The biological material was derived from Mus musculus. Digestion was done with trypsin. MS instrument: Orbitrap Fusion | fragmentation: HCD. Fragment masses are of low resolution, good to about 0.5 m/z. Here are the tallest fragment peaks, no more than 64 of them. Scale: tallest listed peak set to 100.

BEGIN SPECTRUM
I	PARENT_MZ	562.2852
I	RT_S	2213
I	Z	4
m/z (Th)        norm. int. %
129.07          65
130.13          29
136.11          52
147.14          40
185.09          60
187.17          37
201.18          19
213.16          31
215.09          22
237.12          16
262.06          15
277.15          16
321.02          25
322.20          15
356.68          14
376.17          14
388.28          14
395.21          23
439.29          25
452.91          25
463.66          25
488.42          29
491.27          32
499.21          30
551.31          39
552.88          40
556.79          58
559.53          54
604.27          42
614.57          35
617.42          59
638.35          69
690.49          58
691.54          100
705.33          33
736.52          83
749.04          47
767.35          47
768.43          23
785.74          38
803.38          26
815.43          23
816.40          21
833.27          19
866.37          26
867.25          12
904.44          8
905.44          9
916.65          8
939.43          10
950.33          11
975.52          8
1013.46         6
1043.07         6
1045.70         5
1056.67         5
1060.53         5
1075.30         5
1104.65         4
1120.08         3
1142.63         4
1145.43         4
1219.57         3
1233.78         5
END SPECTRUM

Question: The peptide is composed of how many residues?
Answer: Residue count: 20.

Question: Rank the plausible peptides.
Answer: VHGLRNVQAEEM[Oxidation]VEFSSGLK
Probability: 99%

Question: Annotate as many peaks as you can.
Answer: 129.07: y1-H2O | 147.14: y1 | 237.12: b2 | 452.91: b8++ | 488.42: b9++ | 491.27: y5 | 552.88: b10++ | 617.42: b11++ | 638.35: y6 | 767.35: y7 | 768.43: y7 M+1 | 785.74: y14++ | 866.37: y8 | 867.25: y8 M+1 | 904.44: b8 | 975.52: b9 | 1013.46: y9 | 1104.65: b10 | 1142.63: y10 | 1233.78: b11

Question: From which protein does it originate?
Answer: ATP synthase F(1) complex subunit alpha, mitochondrial (Atp5f1a, Q03265), residues 84 to 103.

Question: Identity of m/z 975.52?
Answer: The peak at m/z 975.52 is the ion b9, which here means the first 9 residues (VHGLRNVQA), charge 1+.

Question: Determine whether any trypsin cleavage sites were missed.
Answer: The number of missed sites is 1: after R5.